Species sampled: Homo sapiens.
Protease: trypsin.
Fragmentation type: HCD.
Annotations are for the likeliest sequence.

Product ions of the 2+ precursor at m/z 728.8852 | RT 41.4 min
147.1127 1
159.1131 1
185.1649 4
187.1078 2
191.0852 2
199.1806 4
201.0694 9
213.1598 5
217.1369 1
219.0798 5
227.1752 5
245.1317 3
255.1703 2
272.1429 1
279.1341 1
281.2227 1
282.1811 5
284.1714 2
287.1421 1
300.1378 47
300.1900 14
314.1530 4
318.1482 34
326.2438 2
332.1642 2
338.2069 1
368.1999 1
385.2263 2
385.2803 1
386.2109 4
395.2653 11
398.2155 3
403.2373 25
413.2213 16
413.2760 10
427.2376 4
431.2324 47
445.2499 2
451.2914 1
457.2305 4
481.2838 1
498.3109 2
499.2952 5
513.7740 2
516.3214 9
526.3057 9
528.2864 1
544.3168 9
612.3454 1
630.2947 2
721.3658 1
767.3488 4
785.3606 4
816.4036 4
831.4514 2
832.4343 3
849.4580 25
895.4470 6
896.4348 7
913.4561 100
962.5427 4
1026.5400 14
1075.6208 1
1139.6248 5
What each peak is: 147.1127 is y1+; 284.1714 is y2+; 398.2155 is y3+; 612.3454 is y5+; 816.4036 is y7+; 913.4561 is y8+; 457.2305 is y8++; 1026.5400 is y9+; 513.7740 is y9++; 1139.6248 is y10+; 219.0798 is b2+; 318.1482 is b3+; 431.2324 is b4+; 544.3168 is b5+; 849.4580 is y8-CH4SO+; 895.4470 is y8-H2O+; 896.4348 is y8-NH3+; 962.5427 is y9-CH4SO+; 1075.6208 is y10-CH4SO+; 201.0694 is b2-H2O+; 300.1378 is b3-H2O+; 413.2213 is b4-H2O+; 526.3057 is b5-H2O+; 191.0852 is a2+; 403.2373 is a4+; 516.3214 is a5+; 159.1131 is internal SV-CO; 185.1649 is internal VI-CO; 187.1078 is internal SV; 199.1806 is internal II-CO; 213.1598 is internal VI; 227.1752 is internal II; 282.1811 is internal SVI-H2O; 300.1900 is internal SVI; 326.2438 is internal VII; 413.2760 is internal SVII; 630.2947 is internal PGM[Oxidation]TLN
Candidate sequences:
1) MSVIIPGM[Oxidation]TLNHK [99%]
Modifications: oxidation on M8
Calculated monoisotopic mass: 1455.7578 Da
Intensity explained: 87%
Bond coverage: 9 of 12
Protein: Tubby-related protein 3 (TULP3, O75386)
Protein positions: 321-333
Taxon: Homo sapiens